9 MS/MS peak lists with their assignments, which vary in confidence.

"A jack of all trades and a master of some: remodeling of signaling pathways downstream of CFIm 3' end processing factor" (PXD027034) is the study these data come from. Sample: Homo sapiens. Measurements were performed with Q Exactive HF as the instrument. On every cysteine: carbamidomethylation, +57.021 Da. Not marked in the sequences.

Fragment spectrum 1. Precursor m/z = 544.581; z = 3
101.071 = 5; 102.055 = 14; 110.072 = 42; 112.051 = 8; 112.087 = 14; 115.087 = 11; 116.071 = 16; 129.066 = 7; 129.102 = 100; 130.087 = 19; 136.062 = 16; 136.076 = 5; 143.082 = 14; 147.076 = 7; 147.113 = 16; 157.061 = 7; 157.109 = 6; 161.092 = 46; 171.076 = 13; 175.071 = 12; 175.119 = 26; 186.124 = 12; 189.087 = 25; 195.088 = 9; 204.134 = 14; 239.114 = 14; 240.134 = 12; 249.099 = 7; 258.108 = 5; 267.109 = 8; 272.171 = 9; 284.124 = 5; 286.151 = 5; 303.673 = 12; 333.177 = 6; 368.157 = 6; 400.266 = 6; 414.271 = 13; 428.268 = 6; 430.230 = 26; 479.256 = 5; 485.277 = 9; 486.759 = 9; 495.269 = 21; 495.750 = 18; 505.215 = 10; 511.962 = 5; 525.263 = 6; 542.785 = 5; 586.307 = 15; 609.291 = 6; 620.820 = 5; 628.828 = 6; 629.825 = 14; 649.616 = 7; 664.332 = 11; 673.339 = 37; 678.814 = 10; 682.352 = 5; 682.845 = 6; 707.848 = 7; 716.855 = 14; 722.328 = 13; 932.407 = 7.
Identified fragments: 147.113 (y1+); 204.134 (y2+); 414.271 (y4+); 678.814 (y12++); 722.328 (y13++); 189.087 (b2+); 129.102 (y1-H2O+); 130.087 (y1-NH3+); 186.124 (y2-H2O+); 485.277 (y9-H3PO4++); 525.263 (y9-H2O++); 586.307 (y11-H3PO4++); 629.825 (y12-H3PO4++); 673.339 (y13-H3PO4++); 716.855 (y14-H3PO4++); 171.076 (b2-H2O+); 258.108 (b3-H2O+); 161.092 (a2+); 112.087 (imm. R-NH3)
Peptide matches:
#1 TSSSSDDSKRS(+79.97)PLGK, 85%
#2 TSSSSDDS(+79.97)KRSPLGK, 15%
The doubt is over which residue is modified.
Protein: Palmitoyltransferase ZDHHC5 (ZDHHC5, Q9C0B5)

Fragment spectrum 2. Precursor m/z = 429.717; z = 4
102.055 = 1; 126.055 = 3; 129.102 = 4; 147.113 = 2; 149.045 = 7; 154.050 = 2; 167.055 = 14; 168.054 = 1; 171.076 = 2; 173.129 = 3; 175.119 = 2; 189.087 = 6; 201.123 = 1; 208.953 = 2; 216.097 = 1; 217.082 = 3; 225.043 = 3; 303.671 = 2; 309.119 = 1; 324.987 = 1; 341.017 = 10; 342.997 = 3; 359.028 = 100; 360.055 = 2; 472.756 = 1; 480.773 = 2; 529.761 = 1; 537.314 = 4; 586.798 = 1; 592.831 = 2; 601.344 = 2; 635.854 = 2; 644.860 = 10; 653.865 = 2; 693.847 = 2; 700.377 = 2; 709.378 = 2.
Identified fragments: none made
Peptide matches: none found

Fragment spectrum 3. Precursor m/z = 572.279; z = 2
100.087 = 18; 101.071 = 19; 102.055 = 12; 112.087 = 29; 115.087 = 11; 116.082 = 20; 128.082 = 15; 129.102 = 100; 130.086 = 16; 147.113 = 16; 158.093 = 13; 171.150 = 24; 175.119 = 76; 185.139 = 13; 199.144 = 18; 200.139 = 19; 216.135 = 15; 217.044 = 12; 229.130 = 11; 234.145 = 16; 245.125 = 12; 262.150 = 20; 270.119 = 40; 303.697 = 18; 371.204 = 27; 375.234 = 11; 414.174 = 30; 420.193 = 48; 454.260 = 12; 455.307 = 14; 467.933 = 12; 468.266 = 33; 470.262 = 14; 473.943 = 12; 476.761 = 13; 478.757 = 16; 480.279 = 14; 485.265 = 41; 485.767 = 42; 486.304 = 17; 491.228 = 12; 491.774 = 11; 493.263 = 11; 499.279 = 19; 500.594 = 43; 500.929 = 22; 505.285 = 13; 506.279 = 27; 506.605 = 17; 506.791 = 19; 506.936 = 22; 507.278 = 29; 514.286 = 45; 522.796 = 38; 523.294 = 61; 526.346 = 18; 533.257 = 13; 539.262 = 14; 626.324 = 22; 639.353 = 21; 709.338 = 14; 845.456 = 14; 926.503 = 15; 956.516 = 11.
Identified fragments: none made
Peptide matches: unidentified

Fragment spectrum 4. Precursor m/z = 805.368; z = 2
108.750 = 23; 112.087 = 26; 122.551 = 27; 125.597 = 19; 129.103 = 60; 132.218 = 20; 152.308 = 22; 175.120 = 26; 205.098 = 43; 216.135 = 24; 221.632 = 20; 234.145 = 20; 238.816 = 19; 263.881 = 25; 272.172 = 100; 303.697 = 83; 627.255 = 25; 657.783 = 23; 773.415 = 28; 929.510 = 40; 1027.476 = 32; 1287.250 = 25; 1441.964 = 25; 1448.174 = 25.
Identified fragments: none made
Peptide matches: unidentified

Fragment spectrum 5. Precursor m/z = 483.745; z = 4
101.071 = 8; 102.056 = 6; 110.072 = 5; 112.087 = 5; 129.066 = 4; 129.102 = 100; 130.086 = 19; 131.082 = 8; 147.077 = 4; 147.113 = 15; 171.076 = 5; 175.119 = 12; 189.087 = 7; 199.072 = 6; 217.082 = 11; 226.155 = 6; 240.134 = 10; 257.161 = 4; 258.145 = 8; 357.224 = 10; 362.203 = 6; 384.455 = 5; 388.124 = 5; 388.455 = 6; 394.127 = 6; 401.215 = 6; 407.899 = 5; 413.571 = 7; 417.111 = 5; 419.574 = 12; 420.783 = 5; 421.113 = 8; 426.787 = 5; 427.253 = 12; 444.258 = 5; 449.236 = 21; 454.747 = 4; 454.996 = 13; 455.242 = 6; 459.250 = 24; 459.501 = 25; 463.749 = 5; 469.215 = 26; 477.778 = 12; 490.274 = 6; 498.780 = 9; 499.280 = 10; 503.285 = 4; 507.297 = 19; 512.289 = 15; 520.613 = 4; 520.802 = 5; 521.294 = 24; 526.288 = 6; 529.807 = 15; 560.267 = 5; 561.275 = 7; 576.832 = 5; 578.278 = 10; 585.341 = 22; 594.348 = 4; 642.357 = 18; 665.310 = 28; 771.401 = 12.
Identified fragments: 147.113 (y1+); 362.203 (y3+); 449.236 (y4+); 578.278 (y5+); 665.310 (y6+); 357.224 (b3+); 444.258 (b4+); 129.102 (y1-H2O+); 130.086 (y1-NH3+); 257.161 (y2-H2O+); 258.145 (y2-NH3+); 560.267 (y5-H2O+); 427.253 (b8-H3PO4++); 477.778 (b9-H3PO4++); 521.294 (b10-H3PO4++); 561.275 (b10-H2O++); 585.341 (b11-H3PO4++); 459.250 (parent-H3PO4++++); 101.071 (imm. Q); 102.056 (imm. E); 112.087 (imm. R-NH3); 459.501 (parent-H3PO4++++ iso1)
Peptide matches:
#1 RLSSLRAS(+79.97)TSKSESSQK, 75%
#2 RLSSLRAST(+79.97)SKSESSQK, 10%
#3 RLSS(+79.97)LRASTSKSESSQK, 5%
The doubt is over which residue is modified.
Protein: Small ribosomal subunit protein eS6 (RPS6, P62753)

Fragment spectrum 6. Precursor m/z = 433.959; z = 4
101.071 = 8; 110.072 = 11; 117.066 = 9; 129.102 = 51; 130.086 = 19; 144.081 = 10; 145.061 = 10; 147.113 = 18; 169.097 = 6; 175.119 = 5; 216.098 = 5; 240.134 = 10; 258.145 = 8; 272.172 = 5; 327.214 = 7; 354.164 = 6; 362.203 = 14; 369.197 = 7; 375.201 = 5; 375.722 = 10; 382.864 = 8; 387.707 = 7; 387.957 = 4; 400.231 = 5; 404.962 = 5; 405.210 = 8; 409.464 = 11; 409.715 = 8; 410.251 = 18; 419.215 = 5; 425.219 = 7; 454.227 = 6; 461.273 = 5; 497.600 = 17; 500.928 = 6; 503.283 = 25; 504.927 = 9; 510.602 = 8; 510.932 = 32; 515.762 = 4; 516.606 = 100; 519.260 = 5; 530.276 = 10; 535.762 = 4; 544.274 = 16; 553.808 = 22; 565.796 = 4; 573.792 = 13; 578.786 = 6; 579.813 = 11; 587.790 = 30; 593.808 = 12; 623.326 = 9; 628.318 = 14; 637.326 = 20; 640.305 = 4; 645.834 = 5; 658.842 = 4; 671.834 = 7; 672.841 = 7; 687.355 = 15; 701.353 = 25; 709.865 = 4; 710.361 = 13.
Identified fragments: none made
Peptide matches: not identified

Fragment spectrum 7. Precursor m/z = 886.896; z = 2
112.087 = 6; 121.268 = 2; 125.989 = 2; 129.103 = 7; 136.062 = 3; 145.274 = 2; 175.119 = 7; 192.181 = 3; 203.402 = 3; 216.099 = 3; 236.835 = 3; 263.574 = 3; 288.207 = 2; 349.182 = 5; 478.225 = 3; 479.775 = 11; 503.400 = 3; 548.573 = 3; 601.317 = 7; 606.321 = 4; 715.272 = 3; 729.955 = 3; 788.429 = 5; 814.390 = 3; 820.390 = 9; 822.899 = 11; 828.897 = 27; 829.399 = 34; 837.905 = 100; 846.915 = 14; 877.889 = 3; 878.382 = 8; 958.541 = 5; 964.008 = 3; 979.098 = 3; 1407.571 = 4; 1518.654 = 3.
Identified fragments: 175.119 (y1+); 349.182 (y3+); 478.225 (y4+); 606.321 (y5+); 958.541 (y8+); 479.775 (y8++); 216.099 (b2+); 601.317 (y11-H3PO4++); 1407.571 (b12-NH3+); 837.905 (parent-H3PO4++); 877.889 (parent-H2O++); 878.382 (parent-NH3++); 112.087 (imm. R-NH3)
Peptide matches:
#1 NTEESSS(+79.97)PVRKESSR, 75%
#2 NTEES(+79.97)SSPVRKESSR, 15%
#3 NTEESS(+79.97)SPVRKESSR, 10%
The doubt is over which residue is modified.
Protein: Zinc finger CCCH domain-containing protein 13 (ZC3H13, Q5T200)

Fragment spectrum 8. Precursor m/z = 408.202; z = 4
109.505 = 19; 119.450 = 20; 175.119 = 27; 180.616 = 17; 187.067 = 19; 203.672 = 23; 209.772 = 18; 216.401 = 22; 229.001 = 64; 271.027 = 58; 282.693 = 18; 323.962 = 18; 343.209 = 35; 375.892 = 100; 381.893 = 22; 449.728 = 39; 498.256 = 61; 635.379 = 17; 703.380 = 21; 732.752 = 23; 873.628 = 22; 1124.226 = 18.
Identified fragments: none made
Peptide matches: unassigned

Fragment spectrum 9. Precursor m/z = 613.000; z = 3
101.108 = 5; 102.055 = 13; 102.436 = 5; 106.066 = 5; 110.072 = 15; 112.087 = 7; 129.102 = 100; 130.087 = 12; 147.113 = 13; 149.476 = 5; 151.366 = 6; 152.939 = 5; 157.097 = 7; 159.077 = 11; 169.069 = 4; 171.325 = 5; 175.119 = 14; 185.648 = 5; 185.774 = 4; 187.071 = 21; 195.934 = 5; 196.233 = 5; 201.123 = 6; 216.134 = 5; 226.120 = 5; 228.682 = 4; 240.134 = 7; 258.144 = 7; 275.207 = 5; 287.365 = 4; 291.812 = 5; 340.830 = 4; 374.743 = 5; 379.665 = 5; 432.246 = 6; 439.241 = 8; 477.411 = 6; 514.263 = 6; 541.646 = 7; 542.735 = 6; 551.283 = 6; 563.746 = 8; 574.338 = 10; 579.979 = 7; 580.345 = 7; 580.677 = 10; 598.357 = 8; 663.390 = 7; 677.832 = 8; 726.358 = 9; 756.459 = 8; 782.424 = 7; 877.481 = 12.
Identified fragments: none made
Peptide matches: unidentified